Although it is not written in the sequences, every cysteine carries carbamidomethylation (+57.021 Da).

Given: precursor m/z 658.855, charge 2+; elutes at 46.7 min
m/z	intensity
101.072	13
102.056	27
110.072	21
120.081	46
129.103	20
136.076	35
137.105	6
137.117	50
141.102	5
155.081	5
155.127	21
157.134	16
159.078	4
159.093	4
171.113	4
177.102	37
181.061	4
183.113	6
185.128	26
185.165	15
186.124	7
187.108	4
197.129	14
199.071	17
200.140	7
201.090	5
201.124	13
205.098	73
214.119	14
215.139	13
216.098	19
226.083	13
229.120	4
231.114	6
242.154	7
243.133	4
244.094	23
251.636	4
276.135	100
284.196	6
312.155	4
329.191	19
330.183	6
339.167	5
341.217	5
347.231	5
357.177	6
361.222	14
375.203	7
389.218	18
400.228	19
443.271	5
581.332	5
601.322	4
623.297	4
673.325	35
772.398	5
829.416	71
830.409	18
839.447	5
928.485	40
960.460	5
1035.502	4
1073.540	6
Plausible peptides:
1. GFALVGVGSEASSK[Label:13C(6)15N(2)]: 99%
PTMs: a heavy SILAC label on K14; Calculated monoisotopic mass: 1315.6863 Da; Matched intensity: 63%; Backbone bonds with an ion: 9 of 13; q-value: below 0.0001; Protein: Cleavage and polyadenylation specificity factor subunit 6 (CPSF6, Q16630); Order not shown by the fragments: G1-F2, G8-E10
Assigned peaks:
| m/z | ion |
|---|---|
| 102.056 | immonium E |
| 120.081 | immonium F |
| 137.117 | y1-H2O+ |
| 155.127 | y1+ |
| 157.134 | int AL-CO |
| 159.078 | int AS |
| 177.102 | a2+ |
| 185.128 | int AL |
| 205.098 | b2+ |
| 214.119 | int GVG |
| 276.135 | b3+ |
| 284.196 | int ALV |
| 329.191 | y3+ |
| 341.217 | int ALVG |
| 361.222 | a4+ |
| 389.218 | b4+ |
| 400.228 | y4+ |
| 673.325 | y7+ |
| 772.398 | y8+ |
| 829.416 | y9+ |
| 928.485 | y10+ |

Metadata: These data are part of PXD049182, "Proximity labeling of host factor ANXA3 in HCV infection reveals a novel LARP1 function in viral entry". Recorded for this sample: organism: Homo sapiens; hepatitis C virus; strain: Huh7.5; material: cell lysate streptavidin pull-down; extract: biotinylated proteins, streptavidin enrichment, in-gel trypsin digest. The digest was prepared with trypsin. Acquisition: HCD on Q Exactive.